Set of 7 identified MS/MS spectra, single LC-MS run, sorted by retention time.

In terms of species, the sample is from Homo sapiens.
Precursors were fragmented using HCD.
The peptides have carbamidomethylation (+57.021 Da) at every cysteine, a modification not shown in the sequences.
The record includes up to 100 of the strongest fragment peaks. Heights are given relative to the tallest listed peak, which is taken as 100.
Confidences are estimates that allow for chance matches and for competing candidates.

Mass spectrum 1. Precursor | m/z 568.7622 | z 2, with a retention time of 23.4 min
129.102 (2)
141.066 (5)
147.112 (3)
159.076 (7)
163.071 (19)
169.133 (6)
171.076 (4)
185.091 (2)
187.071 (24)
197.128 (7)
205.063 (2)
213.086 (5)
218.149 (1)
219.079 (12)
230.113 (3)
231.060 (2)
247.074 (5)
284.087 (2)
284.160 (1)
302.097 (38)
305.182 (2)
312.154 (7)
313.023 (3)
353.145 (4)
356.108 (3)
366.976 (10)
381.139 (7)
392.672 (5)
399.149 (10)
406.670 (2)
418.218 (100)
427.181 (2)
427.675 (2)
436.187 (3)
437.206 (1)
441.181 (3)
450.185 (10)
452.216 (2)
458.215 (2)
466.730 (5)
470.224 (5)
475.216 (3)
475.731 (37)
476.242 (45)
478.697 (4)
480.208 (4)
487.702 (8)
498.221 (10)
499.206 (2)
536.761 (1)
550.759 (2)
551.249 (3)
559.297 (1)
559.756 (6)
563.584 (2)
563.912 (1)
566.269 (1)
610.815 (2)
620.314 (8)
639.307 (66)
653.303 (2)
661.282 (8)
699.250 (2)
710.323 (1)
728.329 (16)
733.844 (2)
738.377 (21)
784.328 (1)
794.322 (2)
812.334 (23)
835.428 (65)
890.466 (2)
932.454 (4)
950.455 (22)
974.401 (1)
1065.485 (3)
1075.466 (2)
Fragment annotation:
  147.112 y(1) +K
  218.149 y(2) +A
  305.182 y(3) +S
  476.242 y(5) +GN
  639.307 y(6) +Y
  738.377 y(7) +V
  835.428 y(8) +P
  418.218 y(8)++
  950.455 y(9) +D
  475.731 y(9)++
  1065.485 y(10) +D
  187.071 b(2) +AD
  302.097 b(3) +D
  399.149 b(4) +P
  498.221 b(5) +V
  661.282 b(6) +Y
  129.102 y(1)-H2O
  230.113 y(5)-NH3++
  466.730 y(9)-H2O++
  284.087 b(3)-H2O
  381.139 b(4)-H2O
  480.208 b(5)-H2O
  159.076 a(2)
  470.224 a(5)
  559.756 precursor-H2O++
  169.133 internal PV-CO
  185.091 internal DP-CO
  197.128 internal PV
  213.086 internal DP
  231.060 internal DD
  312.154 internal DPV
  427.181 internal DDPV
  475.216 internal DPVY
Assignment: ADDPVYGNSAK
Estimated probability: 99%
Modifications: none | Precursor error: -4.1 ppm | Observed mass: 1135.510 Da

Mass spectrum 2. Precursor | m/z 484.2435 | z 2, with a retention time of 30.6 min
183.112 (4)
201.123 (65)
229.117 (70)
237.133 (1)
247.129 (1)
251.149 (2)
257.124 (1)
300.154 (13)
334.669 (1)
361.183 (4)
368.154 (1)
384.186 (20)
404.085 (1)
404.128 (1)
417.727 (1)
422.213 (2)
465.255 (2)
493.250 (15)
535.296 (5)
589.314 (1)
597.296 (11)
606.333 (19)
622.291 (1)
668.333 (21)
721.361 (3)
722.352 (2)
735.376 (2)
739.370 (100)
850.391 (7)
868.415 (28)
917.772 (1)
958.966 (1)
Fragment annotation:
  247.129 y(2) +ID
  384.186 y(3) +H
  597.296 y(5) +NV
  668.333 y(6) +A
  334.669 y(6)++
  739.370 y(7) +A
  868.415 y(8) +E
  229.117 b(2) +VE
  300.154 b(3) +A
  721.361 b(7)
  361.183 b(7)++
  417.727 b(8)++ +I
  201.123 a(2)
  237.133 internal VH
  251.149 internal HI
  257.124 internal AAN
  422.213 internal ANVH
Assignment: VEAANVHID
Estimated probability: 99%
Modifications: none | Precursor error: -4.8 ppm | Observed mass: 966.472 Da

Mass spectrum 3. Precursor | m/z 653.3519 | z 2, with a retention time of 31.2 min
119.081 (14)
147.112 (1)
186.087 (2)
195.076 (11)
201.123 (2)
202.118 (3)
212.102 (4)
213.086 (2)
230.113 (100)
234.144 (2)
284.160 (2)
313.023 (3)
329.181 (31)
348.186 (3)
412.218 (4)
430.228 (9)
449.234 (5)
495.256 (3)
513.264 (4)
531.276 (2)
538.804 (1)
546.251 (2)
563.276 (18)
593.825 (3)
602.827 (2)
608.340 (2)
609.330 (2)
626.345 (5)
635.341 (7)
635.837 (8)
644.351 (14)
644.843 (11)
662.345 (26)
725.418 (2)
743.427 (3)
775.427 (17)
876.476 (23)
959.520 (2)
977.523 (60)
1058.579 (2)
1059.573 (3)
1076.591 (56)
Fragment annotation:
  147.112 y(1) +K
  234.144 y(2) +S
  348.186 y(3) +N
  449.234 y(4) +T
  563.276 y(5) +N
  662.345 y(6) +V
  775.427 y(7) +L
  876.476 y(8) +T
  977.523 y(9) +T
  1076.591 y(10) +V
  538.804 y(10)++
  602.827 y(11)++ +Q
  230.113 b(2) +TQ
  329.181 b(3) +V
  430.228 b(4) +T
  531.276 b(5) +T
  743.427 b(7) +LV
  546.251 y(5)-NH3
  959.520 y(9)-H2O
  1058.579 y(10)-H2O
  1059.573 y(10)-NH3
  593.825 y(11)-H2O++
  212.102 b(2)-H2O
  213.086 b(2)-NH3
  412.218 b(4)-H2O
  513.264 b(5)-H2O
  626.345 b(6)-H2O
  725.418 b(7)-H2O
  202.118 a(2)
  644.843 precursor-NH3++
  201.123 internal VT
Assignment: TQVTTLVNTNSK
Estimated probability: 99%
Modifications: none | Precursor error: -3.3 ppm | Observed mass: 1304.689 Da

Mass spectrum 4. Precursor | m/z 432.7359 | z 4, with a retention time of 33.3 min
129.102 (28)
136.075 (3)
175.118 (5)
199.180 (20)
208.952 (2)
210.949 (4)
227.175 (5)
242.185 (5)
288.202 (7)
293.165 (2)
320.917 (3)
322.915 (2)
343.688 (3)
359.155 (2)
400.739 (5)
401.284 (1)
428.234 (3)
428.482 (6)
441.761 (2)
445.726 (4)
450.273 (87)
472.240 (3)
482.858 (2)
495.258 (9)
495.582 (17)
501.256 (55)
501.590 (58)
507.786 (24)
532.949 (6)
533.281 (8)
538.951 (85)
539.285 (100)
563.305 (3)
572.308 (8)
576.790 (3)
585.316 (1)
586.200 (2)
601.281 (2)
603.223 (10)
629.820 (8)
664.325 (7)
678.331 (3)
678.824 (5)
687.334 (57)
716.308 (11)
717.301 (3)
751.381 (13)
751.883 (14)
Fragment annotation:
  175.118 y(1) +R
  288.202 y(2) +I
  401.284 y(3) +I
  400.739 y(6)++ +REN
  450.273 y(7)++ +V
  507.786 y(8)++ +D
  572.308 y(9)++ +E
  629.820 y(10)++ +D
  687.334 y(11)++ +D
  751.381 y(12)++ +K
  501.256 y(12)+++
  538.951 y(13)+++ +I
  227.175 b(2) +II
  585.316 b(5) +KDD
  293.165 b(5)++
  664.325 b(11)++
  441.761 y(7)-NH3++
  563.305 y(9)-H2O++
  678.331 y(11)-H2O++
  678.824 y(11)-NH3++
  199.180 a(2)
  428.234 precursor-H2O++++
  428.482 precursor-NH3++++
  242.185 internal IK
  359.155 internal KDD
  472.240 internal IKDD
  501.590 y(12)+++ isotope
  539.285 y(13)+++ isotope
  751.883 y(12)++ isotope
Assignment: IIKDDEDVRENIIR
Estimated probability: 99%
Modifications: none | Precursor error: -4.0 ppm | Observed mass: 1726.914 Da

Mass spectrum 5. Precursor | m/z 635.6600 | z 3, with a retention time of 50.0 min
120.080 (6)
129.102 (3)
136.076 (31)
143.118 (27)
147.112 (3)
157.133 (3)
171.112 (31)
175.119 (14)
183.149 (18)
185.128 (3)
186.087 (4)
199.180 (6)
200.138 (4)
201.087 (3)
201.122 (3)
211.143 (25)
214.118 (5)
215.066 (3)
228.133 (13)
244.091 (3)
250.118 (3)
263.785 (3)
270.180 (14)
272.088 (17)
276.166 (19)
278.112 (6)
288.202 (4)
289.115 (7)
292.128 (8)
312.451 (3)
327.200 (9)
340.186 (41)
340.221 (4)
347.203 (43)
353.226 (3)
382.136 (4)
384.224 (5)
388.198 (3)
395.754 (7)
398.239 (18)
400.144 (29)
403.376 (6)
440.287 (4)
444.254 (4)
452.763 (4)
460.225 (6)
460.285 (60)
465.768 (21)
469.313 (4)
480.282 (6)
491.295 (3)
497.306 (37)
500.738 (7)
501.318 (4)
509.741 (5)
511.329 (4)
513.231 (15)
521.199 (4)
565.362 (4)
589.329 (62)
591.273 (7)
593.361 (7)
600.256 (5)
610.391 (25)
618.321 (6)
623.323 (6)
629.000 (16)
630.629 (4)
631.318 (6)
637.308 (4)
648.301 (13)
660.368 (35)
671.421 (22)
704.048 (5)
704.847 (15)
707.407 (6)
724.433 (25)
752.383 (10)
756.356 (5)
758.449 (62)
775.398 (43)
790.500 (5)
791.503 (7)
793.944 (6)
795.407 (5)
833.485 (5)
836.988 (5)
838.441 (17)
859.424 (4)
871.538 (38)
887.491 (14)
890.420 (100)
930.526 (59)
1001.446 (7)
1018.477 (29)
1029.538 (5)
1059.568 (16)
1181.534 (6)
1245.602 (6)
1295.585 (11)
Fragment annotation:
  175.119 y(1) +R
  276.166 y(2) +T
  347.203 y(3) +A
  460.285 y(4) +L
  589.329 y(5) +E
  660.368 y(6) +A
  775.398 y(7) +D
  388.198 y(7)++
  890.420 y(8) +D
  1018.477 y(9) +Q
  509.741 y(9)++
  1181.534 y(10) +Y
  591.273 y(10)++
  1295.585 y(11) +N
  648.301 y(11)++
  171.112 b(2) +AV
  270.180 b(3) +V
  384.224 b(4) +N
  497.306 b(5) +L
  610.391 b(6) +I
  724.433 b(7) +N
  887.491 b(8) +Y
  1245.602 b(11) +QDD
  1001.446 y(9)-NH3
  500.738 y(9)-H2O++
  859.424 y(15)-NH3++
  480.282 b(5)-NH3
  593.361 b(6)-NH3
  707.407 b(7)-NH3
  143.118 a(2)
  469.313 a(5)
  157.133 internal LA-CO
  185.128 internal LA
  200.138 internal NL-CO
  201.087 internal AE
  214.118 internal VN
  228.133 internal NL
  244.091 internal QD
  250.118 internal NY-CO
  278.112 internal NY
  292.128 internal YQ
  327.200 internal VNL
  440.287 internal VNLI
  521.199 internal NYQD
  136.076 Imm-Y
Assignment: AVVNLINYQDDAELATR
Estimated probability: 99%
Modifications: none | Precursor error: -3.0 ppm | Observed mass: 1903.958 Da

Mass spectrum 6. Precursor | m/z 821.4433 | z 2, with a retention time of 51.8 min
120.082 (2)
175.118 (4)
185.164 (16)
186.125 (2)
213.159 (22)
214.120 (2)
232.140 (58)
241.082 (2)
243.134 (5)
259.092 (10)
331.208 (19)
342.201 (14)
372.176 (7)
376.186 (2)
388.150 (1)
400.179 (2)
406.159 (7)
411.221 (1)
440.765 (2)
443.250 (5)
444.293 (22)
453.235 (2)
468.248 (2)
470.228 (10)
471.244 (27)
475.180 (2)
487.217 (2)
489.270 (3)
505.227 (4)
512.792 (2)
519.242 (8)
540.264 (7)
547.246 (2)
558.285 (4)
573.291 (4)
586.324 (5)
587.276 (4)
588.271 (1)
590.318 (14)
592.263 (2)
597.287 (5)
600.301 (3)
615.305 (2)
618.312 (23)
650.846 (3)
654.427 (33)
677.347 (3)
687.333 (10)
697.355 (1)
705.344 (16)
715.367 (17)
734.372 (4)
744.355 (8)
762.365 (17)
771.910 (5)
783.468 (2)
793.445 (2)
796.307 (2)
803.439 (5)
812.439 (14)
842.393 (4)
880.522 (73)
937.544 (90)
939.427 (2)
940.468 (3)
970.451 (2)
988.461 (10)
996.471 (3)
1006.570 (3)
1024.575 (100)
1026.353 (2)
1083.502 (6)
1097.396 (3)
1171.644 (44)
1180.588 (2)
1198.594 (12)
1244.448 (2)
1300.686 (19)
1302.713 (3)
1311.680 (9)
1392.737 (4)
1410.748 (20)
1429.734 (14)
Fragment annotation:
  175.118 y(1) +R
  232.140 y(2) +G
  331.208 y(3) +V
  444.293 y(4) +L
  654.427 y(6) +PI
  783.468 y(7) +E
  880.522 y(8) +P
  440.765 y(8)++
  937.544 y(9) +G
  1024.575 y(10) +S
  512.792 y(10)++
  1171.644 y(11) +F
  586.324 y(11)++
  1300.686 y(12) +E
  650.846 y(12)++
  1429.734 y(13) +E
  715.367 y(13)++
  771.910 y(14)++ +L
  213.159 b(2) +VL
  342.201 b(3) +E
  471.244 b(4) +E
  618.312 b(5) +F
  705.344 b(6) +S
  762.365 b(7) +G
  988.461 b(9) +PE
  1198.594 b(11) +PI
  1311.680 b(12) +L
  1410.748 b(13) +V
  1006.570 y(10)-H2O
  453.235 b(4)-H2O
  600.301 b(5)-H2O
  687.333 b(6)-H2O
  744.355 b(7)-H2O
  970.451 b(9)-H2O
  1180.588 b(11)-H2O
  1392.737 b(13)-H2O
  185.164 a(2)
  443.250 a(4)
  590.318 a(5)
  677.347 a(6)
  734.372 a(7)
  812.439 precursor-H2O++
  241.082 internal EE-H2O
  243.134 internal LE
  259.092 internal EE
  372.176 internal LEE
  388.150 internal EEF-H2O
  406.159 internal EEF
  519.242 internal LEEF
  120.082 Imm-F
Assignment: VLEEFSGPEPILVGR
Estimated probability: 99%
Modifications: none | Precursor error: -3.2 ppm | Observed mass: 1640.872 Da

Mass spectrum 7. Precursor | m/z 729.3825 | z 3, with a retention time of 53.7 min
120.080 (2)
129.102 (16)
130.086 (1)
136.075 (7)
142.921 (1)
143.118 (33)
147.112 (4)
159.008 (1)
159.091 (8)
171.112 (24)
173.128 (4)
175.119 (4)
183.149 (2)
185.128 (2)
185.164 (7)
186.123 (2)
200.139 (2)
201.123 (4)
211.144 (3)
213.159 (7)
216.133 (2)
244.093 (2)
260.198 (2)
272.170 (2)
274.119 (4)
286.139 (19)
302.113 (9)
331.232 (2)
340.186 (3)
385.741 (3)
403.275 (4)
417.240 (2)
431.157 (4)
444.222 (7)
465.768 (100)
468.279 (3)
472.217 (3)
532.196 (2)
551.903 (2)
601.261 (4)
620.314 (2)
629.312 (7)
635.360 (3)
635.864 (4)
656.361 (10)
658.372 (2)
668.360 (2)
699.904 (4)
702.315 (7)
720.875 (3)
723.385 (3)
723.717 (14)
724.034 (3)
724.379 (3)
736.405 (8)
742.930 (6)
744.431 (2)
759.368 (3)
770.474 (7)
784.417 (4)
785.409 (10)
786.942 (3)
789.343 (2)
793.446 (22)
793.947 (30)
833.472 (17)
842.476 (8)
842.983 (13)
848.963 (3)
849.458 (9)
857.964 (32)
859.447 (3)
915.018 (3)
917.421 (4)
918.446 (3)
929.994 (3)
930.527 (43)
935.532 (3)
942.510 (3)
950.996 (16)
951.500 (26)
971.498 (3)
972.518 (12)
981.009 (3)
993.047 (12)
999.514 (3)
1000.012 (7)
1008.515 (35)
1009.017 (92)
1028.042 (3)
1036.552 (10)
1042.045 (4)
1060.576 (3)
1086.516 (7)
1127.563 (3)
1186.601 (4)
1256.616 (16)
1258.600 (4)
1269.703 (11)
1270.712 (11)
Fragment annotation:
  147.112 y(1) +K
  260.198 y(2) +I
  833.472 y(7)
  417.240 y(7)++
  930.527 y(8) +P
  465.768 y(8)++
  1269.703 y(11) +PLE
  635.360 y(11)++
  742.930 y(13)++ +SK
  793.446 y(14)++ +T
  857.964 y(15)++ +E
  950.996 y(16)++ +W
  1008.515 y(17)++ +D
  171.112 b(2) +AV
  286.139 b(3) +D
  472.217 b(4) +W
  601.261 b(5) +E
  702.315 b(6) +T
  789.343 b(7) +S
  917.421 b(8) +K
  1127.563 b(10) +PL
  1256.616 b(11) +E
  129.102 y(1)-H2O
  130.086 y(1)-NH3
  848.963 y(15)-H2O++
  849.458 y(15)-NH3++
  999.514 y(17)-H2O++
  1000.012 y(17)-NH3++
  143.118 a(2)
  444.222 a(4)
  723.385 precursor-H2O+++
  723.717 precursor-NH3+++
  183.149 internal PL-CO
  211.144 internal PL
  216.133 internal SK
  274.119 internal DW-CO
  302.113 internal DW
  340.186 internal PLE
  431.157 internal DWE
  468.279 internal KPLE
  120.080 Imm-F
  159.091 Imm-W
  635.864 y(11)++ isotope
  793.947 y(14)++ isotope
  951.500 y(16)++ isotope
  1270.712 y(11) isotope
Assignment: AVDWETSKPLEPPSEFIIK
Estimated probability: 99%
Modifications: none | Precursor error: -2.3 ppm | Observed mass: 2185.126 Da